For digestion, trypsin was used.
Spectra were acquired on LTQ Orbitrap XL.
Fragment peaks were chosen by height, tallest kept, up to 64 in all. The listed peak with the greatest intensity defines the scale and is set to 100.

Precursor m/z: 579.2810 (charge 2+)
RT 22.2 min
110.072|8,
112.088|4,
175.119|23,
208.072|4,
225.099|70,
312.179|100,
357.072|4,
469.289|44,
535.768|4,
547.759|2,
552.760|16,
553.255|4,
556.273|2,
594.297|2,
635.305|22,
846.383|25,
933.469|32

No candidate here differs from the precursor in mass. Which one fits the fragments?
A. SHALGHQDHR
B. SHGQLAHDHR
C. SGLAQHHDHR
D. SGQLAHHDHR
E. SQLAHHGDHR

B, peptide SHGQLAHDHR. b and y ions matched to peaks: 6 for A, 8 for B, 5 for C, 5 for D and 4 for E.

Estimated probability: 99%
Assigned peaks: 312.179 = y2, 225.099 = b2, 933.469 = y8, 846.383 = b8, 175.119 = y1, 635.305 = y5, 110.072 = Imm-H, 535.768 = y9(2+), 112.088 = Imm-R-NH3, 594.297 = b6